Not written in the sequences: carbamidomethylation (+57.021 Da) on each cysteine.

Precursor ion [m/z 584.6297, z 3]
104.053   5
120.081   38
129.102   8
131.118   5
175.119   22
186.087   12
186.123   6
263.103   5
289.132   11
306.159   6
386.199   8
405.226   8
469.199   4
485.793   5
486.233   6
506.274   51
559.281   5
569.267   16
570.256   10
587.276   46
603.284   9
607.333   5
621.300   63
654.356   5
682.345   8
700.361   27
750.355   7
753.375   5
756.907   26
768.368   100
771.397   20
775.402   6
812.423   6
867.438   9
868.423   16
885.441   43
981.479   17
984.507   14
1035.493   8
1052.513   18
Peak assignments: 175.119 (y1 +R); 306.159 (y2 +M); 405.226 (y3 +V); 506.274 (y4 +T); 621.300 (y5 +D); 768.368 (y6 +F); 867.438 (y7 +V); 981.479 (y8 +N); 1052.513 (y9 +A); 186.123 (b2 +KG); 486.233 (b5 +DAN); 587.276 (b6 +T); 700.361 (b7 +I); 771.397 (b8 +A); 386.199 (b8²⁺); 885.441 (b9 +N); 984.507 (b10 +V); 289.132 (y2-NH3); 603.284 (y5-H2O); 750.355 (y6-H2O); 1035.493 (y9-NH3); 469.199 (b5-NH3); 569.267 (b6-H2O); 570.256 (b6-NH3); 682.345 (b7-H2O); 559.281 (a6); 186.087 (internal-AN); 263.103 (internal-FD); 104.053 (imm M); 120.081 (imm F)
Top candidate: KGDANTIANVFDTVMR
Match confidence: 99%
Modified residues: none
Chemical formula: C74H122N22O25S
Calculated mass: 1750.8672 Da
Precursor error: +0.0 ppm
Share of listed intensity explained: 87%
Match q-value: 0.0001
Protein: Membrane-associated phosphatidylinositol transfer protein 2 (PITPNM2, Q9BZ72)
Protein positions: 446-461
Protein's organism: Homo sapiens
Precursor neutral mass: 1750.867 Da
Order not fixed by the main ion series: K1-G2, D3-N5

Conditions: The biological material was derived from Homo sapiens. Sample details: strain: peripheral blood mononuclear cells; material: whole cell lysate; extract: affinity pull-down on immobilised UNC0965 (biotinylated UNC0638). The protease used was trypsin. Spectrometer: Q Exactive. Fragments with a clear isotope pattern were recalculated as singly charged ions.